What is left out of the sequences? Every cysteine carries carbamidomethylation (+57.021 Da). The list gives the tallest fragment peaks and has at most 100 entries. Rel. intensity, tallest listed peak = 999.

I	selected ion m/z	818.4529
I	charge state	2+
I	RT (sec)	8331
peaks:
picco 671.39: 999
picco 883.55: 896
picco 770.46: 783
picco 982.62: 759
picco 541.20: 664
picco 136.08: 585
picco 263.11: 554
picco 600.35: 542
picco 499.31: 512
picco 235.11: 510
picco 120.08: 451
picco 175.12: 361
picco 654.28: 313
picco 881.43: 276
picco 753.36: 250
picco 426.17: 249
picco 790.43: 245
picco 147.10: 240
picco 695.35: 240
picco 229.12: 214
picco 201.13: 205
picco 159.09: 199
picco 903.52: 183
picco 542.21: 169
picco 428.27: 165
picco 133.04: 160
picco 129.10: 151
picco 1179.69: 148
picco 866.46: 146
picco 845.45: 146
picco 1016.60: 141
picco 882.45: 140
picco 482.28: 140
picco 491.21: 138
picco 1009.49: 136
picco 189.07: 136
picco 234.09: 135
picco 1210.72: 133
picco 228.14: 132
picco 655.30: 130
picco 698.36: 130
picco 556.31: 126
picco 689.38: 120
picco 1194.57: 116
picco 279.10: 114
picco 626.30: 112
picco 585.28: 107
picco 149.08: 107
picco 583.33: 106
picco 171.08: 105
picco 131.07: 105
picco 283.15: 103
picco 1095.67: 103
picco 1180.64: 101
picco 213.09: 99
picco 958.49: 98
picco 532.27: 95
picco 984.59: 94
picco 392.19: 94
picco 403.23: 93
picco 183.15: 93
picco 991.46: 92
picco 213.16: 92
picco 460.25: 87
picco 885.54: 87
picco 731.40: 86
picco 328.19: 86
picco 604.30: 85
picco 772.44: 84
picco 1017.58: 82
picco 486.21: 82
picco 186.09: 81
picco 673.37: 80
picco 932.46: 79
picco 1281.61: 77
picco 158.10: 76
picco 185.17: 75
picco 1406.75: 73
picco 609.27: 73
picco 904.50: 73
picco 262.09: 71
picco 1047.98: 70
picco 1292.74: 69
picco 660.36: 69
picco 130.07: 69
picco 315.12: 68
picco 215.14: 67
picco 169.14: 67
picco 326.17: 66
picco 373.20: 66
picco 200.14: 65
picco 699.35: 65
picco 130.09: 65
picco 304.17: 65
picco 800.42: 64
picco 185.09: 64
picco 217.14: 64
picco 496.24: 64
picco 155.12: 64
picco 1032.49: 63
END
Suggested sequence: DFYDIVLVATPLNR
How sure: firm
Mods: none; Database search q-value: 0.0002; Source protein: Prenylcysteine oxidase 1 (PCYOX1, Q9UHG3); Taxon: Homo sapiens; Measured neutral mass: 1634.891 Da; Peptide ends: one end was not made by the enzyme
Fragment matches: imm. F = 120.08, imm. Y = 136.08, y1-NH3 = 158.10, y1 = 175.12, internal IV-CO = 185.17, internal LN-CO = 200.14, internal DI-CO = 201.13, internal IV = 213.16, internal LN = 228.14, internal DI = 229.12, a2 = 235.11, b2 = 263.11, internal YD = 279.10, internal DIV = 328.19, internal YDI = 392.19, b3 = 426.17, y4-NH3 = 482.28, y4 = 499.31, b4 = 541.20, y5-NH3 = 583.33, y5 = 600.35, b5 = 654.28, y6 = 671.39, b6 = 753.36, y7 = 770.46, y8 = 883.55, y9 = 982.62, y11 = 1210.72

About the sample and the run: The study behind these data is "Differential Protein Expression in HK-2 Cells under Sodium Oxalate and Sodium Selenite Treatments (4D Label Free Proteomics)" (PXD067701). Organism of origin: Homo sapiens. Human proximal tubular HK-2 cells were exposed to sodium oxalate (with sodium selenite also studied) to investigate oxalate-induced injury and ferroptosis by label-free proteomics. These runs hold untreated HK-2 cells and sodium oxalate-treated cells, three replicates each. Conditions of this sample: strain: HK-2; material: cells; treatment: sodium oxalate. Digestion was done with trypsin. The instrument in this experiment was Q Exactive; ions were fragmented by HCD.